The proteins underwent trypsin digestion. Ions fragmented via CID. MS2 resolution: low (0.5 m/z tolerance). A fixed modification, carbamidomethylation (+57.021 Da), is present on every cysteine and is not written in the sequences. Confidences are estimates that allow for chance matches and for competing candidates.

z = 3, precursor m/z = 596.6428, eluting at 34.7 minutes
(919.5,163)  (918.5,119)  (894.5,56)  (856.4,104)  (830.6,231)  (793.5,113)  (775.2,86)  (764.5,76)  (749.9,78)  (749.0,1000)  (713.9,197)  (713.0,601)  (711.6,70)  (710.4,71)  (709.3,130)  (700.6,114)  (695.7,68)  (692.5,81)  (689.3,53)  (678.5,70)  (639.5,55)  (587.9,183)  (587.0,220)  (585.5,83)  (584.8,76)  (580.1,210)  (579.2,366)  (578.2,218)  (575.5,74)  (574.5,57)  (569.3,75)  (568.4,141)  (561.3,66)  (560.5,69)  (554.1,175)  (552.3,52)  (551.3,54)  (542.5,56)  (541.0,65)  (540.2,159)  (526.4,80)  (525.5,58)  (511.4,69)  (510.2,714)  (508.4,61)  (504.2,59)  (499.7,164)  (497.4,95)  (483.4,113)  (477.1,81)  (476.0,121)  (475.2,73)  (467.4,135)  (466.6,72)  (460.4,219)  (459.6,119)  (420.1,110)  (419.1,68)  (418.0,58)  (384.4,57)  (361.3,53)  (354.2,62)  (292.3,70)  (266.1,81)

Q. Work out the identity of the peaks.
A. 709.3 (y6), 856.4 (y7 +F), 497.4 (y8^2 +H), 575.5 (y10^2 +VG), 700.6 (y12^2 +HL), 749.0 (y13^2 +P), 499.7 (y13^3), 830.6 (y14^2 +Y), 554.1 (y14^3), 292.3 (b2 +KY), 639.5 (b5 +PHL), 266.1 (b7^3 +VG), 540.2 (b9^2 +HF), 578.2 (y4-NH3), 361.3 (a3), 710.4 (y6 13C)

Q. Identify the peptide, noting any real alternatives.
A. KYPHLVGHFGGAWYR, probability 99%